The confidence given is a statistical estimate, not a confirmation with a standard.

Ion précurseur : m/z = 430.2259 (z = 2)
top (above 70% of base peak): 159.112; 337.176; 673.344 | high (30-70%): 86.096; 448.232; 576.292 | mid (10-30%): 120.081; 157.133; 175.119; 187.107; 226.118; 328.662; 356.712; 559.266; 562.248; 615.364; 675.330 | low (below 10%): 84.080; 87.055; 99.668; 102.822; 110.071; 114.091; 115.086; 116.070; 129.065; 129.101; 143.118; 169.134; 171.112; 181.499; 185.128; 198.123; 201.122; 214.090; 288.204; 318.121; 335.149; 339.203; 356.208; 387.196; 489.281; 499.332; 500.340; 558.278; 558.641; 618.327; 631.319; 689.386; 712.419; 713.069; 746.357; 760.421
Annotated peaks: 86.096 (imm. L/I) | 159.112 (a2) | 175.119 (y1) | 187.107 (b2) | 198.123 (int PQ-CO) | 226.118 (int PQ) | 318.121 (y2-NH3) | 328.662 (y5-NH3++) | 335.149 (y2) | 337.176 (y5++) | 339.203 (int PQI) | 448.232 (y3) | 558.278 (y4-H2O) | 559.266 (y4-NH3) | 576.292 (y4) | 673.344 (y5)
Proposed sequence: SVPQIC(cam)R
Probability correct: 0.99
Next best: none close
Mods: carbamidomethylation on C6
Calculated mass: 858.4382 Da
Explained intensity: 70%
Backbone bonds with an ion: 5 of 6
Observed mass: 858.437 Da

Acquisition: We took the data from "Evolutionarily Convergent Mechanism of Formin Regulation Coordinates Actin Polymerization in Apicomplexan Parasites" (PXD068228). Sample from Toxoplasma gondii ME49. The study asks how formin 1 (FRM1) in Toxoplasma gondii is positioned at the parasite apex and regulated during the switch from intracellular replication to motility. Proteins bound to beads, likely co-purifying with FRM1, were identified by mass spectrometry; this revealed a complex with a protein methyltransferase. Sample conditions: strain: ME49; extract: in-gel tryptic digest. The digesting enzyme was trypsin. Instrument of acquisition: Orbitrap Eclipse.